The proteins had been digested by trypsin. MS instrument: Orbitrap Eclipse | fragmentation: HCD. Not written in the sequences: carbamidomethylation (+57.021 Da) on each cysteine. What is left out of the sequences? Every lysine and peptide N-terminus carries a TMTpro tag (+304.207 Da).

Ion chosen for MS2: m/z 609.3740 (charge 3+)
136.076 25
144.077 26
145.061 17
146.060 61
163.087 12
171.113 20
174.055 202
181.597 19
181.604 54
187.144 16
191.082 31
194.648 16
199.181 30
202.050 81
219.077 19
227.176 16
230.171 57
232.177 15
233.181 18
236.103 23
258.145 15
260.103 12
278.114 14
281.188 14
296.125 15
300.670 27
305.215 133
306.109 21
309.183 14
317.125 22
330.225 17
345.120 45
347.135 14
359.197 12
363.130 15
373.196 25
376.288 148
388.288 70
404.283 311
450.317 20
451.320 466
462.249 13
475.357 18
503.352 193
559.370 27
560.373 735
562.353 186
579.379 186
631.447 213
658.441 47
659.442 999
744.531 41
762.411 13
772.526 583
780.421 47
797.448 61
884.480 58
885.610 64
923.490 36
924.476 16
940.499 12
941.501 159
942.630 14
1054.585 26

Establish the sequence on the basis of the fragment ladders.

The neutral mass calculated from the precursor m/z 609.3740 and charge 3+ is 1825.100 Da.

With water plus a proton (19.018) as the starting point, the y ladder from the C-terminus reads:
y1 451.320: +432.302 = K(+304.21)
y2 579.379: +128.059 = Q
y(n) 797.448: +218.069 = possibly A + M(+15.99), or M + S (order not shown)
y(n) 884.480: +87.032 = S
y(n) 941.501: +57.021 = G
y(n) 1054.585: +113.084 = L/I
Between the last y ion and the whole peptide (MH+): 771.52 = residues left unassigned

With a proton (1.007) as the starting point, the b ladder from the N-terminus reads:
b1 404.283: +403.276 = V with the terminal +304.21
b2 503.352: +99.069 = V
b3 560.373: +57.021 = G
b4 659.442: +99.069 = V
b5 772.526: +113.084 = L/I
b6 885.610: +113.084 = L/I
b7 942.630: +57.020 = G

So far the sequence reads VVGVLLGS[gap 218.069]QK, with masses in place of the unread parts. L = Leu or Ile.

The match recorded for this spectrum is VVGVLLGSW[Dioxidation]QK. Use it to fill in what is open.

Gap 218.069 -> W[Dioxidation] (218.069)
Peptide mass: 1825.096 Da (calculated).

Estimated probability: 90%
Marked peaks: int. GS = 145.061; int. LG = 171.113; int. LL-28 = 199.181; int. LL = 227.176; int. LGS = 258.145; int. SW[Dioxidation]-28 = 278.114; intact tag = 305.215; int. SW[Dioxidation] = 306.109; int. GSW[Dioxidation]-18 = 345.120; int. W[Dioxidation]Q = 347.135; int. GSW[Dioxidation] = 363.130; a1 = 376.288; b1 = 404.283; y1 = 451.320; y5-18^2+ = 462.249; a2 = 475.357; b2 = 503.352; b3 = 560.373; y2-17 = 562.353; y2 = 579.379; a4 = 631.447; b4 = 659.442; a5 = 744.531; b5 = 772.526; y3-17 = 780.421; y3 = 797.448; y4 = 884.480; b6 = 885.610; y5-18 = 923.490; y5-17 = 924.476; y5 = 941.501; b7 = 942.630; y6 = 1054.585